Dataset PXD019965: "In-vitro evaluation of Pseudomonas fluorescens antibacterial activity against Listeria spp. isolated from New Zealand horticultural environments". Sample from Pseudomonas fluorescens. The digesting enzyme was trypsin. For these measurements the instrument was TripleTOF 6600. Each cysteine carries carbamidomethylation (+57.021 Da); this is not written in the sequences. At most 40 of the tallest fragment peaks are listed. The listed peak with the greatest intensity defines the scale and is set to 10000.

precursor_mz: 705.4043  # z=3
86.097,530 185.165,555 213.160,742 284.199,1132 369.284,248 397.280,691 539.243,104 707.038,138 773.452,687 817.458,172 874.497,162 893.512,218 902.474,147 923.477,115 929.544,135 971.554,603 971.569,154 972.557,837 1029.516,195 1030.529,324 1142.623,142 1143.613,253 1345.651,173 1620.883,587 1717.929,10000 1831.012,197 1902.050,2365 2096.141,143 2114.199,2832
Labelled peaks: y7 (929.54), y14 (1620.88), y15 +P (1717.93), y16 +L (1831.01), y17 +A (1902.05), b2 +LV (213.16), b3 +A (284.20), b4 +L (397.28), a2 (185.17), a4 (369.28), precursor (2114.20), PPGATD internal (539.24), imm. L/I (86.10)
Interpretation: LVALPPGATDLHLWEQLLK
Assignment confidence: high, 90%
Mods: none
Elemental formula: C100H160N24O26
Mass error: -1.2 ppm
Matched intensity: 82%
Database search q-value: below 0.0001
Order not fixed by the main ion series: L1-V2, P6-H12, L13-K19